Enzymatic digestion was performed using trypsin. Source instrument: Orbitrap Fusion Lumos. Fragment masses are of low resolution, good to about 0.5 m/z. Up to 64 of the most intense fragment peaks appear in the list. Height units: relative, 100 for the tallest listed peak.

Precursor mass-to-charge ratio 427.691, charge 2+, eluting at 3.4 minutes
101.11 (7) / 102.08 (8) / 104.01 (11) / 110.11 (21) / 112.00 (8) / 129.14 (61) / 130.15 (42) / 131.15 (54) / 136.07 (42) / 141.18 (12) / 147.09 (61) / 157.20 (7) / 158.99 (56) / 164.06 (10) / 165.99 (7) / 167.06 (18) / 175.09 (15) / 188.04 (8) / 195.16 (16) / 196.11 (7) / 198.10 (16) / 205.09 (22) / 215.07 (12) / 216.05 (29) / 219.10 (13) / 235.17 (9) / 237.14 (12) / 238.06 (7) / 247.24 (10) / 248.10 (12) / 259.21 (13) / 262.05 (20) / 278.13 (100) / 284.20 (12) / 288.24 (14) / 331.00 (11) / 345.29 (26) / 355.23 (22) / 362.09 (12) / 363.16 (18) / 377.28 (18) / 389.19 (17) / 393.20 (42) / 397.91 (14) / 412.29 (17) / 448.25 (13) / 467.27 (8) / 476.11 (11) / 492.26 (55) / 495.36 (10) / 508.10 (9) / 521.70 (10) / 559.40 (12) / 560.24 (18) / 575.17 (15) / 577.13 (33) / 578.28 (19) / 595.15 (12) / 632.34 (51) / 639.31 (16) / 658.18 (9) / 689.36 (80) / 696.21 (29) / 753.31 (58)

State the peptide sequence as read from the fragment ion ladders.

With a charge of 2+, the precursor at m/z 427.691 amounts to 853.367 Da as a neutral molecule.

y ions read from the C-terminal end; the starting point is water plus a proton (19.018):
y1 147.09: +128.07 = K/Q
y2 278.13: +131.04 = M
y3 393.20: +115.07 = D
y4 492.26: +99.06 = V
y5 639.31: +147.05 = tentatively F, or M(+15.99)
y6 696.21: +56.90 = G
y7 753.31: +57.10 = G
MH+ exceeds the last y ion by 101.06, corresponding to T

b series (read from the N-terminus; start 1.007, a proton):
b2 158.99: +157.98 = a gap, perhaps A + S, or G + T
b3 216.05: +57.06 = G
b4 363.16: +147.11 = tentatively F, or M(+15.99)
b6 577.13: +213.97 = a gap, perhaps D + V, or L/I + T
MH+ less water exceeds the last b ion by 259.23, corresponding to a gap, perhaps C(+57.02) + V, or K/Q + M

Reading, N- to C-terminus: TGG[147.11]VDM(K/Q) (unresolved stretches are given as masses).

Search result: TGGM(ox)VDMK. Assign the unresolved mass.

Gap 147.11 -> M(ox) (147.035)
Its calculated mass is 853.367 Da, and the precursor gives 853.367.

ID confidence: 0.99
Annotation: y1 +K 147.09, y2 +M 278.13, y3 +D 393.20, y4 +V 492.26, y5 +M(ox) 639.31, y6 +G 696.21, y7 +G 753.31, y7^2 377.28, b2 +TG 158.99, b3 +G 216.05, b4 +M(ox) 363.16, b6 +VD 577.13, y1-H2O 129.14, b3-H2O 198.10, a2 131.15, a3 188.04, Imm-M 104.01